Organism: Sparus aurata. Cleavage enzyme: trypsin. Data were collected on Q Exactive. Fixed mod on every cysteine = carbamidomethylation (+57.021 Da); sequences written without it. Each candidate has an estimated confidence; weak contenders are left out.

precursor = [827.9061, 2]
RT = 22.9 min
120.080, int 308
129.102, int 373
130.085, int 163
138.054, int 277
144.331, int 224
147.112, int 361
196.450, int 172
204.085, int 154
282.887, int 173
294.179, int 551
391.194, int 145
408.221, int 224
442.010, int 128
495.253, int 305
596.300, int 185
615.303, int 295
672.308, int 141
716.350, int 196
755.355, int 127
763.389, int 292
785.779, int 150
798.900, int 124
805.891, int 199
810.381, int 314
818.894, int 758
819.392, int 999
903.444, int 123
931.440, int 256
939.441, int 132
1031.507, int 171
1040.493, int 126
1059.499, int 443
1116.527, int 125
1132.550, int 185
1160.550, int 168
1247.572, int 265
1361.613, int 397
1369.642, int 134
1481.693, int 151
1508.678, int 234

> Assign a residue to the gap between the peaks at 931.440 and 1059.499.
The gap amounts to 128.059; the matching residue is glutamine (Q) at residue mass 128.059.

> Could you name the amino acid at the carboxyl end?
Lysine, symbol K.

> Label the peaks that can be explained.
147.112 y_1 +K | 294.179 y_2 +F | 408.221 y_3 +N | 495.253 y_4 +S | 596.300 y_5 +T | 939.441 y_8 +SQQ | 1040.493 y_9 +T | 1369.642 y_12 +TVE | 763.389 y_13 2+ +R | 615.303 b_5 | 716.350 b_6 +T | 931.440 b_8 +SQ | 1059.499 b_9 +Q | 1160.550 b_10 +T | 1247.572 b_11 +S | 1361.613 b_12 +N | 1508.678 b_13 +F | 129.102 y_1-H2O | 130.085 y_1-NH3 | 391.194 y_3-NH3 | 672.308 b_12-H2O 2+ | 903.444 a_8 | 1031.507 a_9 | 1132.550 a_10 | 818.894 precursor-H2O 2+ | 819.392 precursor-NH3 2+ | 120.080 imm(F)

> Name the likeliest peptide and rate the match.
ERTVETSQQTSNFK (99%)

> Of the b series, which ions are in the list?
b5, b6, b8, b9, b10, b11, b12 and b13.

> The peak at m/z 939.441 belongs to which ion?
The ion y_8 gives the peak at m/z 939.441; it corresponds to the last 8 residues (SQQTSNFK), charge 1+.

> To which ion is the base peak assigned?
Identity of m/z 819.392: precursor-NH3 2+ - the whole peptide after loss of ammonia.

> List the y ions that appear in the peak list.
y1, y2, y3, y4, y5, y8, y9, y12 and y13.